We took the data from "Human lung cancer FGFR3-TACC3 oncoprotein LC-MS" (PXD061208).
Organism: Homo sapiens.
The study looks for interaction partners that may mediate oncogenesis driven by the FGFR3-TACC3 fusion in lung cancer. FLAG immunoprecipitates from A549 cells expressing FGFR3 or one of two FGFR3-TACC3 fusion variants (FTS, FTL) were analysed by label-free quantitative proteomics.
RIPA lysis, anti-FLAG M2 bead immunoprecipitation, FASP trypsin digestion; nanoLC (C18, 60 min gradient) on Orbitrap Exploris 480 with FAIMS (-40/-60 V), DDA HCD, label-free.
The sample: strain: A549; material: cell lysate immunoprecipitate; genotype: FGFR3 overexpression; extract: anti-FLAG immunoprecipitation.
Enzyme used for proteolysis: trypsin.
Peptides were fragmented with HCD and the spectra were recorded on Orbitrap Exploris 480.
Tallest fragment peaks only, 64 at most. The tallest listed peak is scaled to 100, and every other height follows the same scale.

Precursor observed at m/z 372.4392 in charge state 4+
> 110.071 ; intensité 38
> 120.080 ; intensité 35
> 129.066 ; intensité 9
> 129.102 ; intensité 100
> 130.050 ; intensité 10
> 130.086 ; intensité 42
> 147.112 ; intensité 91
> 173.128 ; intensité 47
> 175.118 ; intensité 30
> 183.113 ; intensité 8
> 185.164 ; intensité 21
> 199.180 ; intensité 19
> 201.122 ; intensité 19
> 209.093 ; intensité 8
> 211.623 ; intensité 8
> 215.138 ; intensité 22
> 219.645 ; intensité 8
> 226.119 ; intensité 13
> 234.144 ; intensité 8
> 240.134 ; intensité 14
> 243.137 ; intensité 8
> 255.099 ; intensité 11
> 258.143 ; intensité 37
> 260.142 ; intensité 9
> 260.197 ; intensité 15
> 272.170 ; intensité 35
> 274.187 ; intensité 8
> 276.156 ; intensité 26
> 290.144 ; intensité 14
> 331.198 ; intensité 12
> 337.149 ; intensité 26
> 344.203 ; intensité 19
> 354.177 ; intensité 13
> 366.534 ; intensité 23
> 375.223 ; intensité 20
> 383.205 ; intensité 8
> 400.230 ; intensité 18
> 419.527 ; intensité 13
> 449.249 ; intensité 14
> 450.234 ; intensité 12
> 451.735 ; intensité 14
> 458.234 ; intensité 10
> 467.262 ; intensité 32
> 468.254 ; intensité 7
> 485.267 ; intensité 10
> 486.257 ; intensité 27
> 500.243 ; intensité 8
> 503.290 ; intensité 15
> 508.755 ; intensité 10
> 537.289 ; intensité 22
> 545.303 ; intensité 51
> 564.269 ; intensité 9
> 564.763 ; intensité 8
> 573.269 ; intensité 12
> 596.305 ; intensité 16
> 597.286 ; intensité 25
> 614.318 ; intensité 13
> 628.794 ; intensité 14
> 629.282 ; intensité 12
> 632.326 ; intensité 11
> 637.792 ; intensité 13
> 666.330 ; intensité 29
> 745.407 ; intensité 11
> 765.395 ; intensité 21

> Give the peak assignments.
* 175.118 = y1 +R
* 272.170 = y2 +P
* 400.230 = y3 +Q
* 537.289 = y4 +H
* 666.330 = y5 +E
* 765.395 = y6 +V
* 383.205 = y6^2+
* 451.735 = y7^2+ +H
* 508.755 = y8^2+ +N
* 573.269 = y9^2+ +E
* 637.792 = y10^2+ +E
* 500.243 = y8-NH3^2+
* 564.269 = y9-H2O^2+
* 564.763 = y9-NH3^2+
* 628.794 = y10-H2O^2+
* 629.282 = y10-NH3^2+
* 185.164 = a2
* 110.071 = imm H

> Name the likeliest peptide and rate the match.
1. VLEENHVEHQPR (0.99)

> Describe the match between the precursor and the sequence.
Compared with the calculated m/z (372.4404), the error amounts to -3.2 ppm.

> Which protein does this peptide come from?
Oxysterol-binding protein-related protein 3 (OSBPL3, Q9H4L5), residues 842 to 853.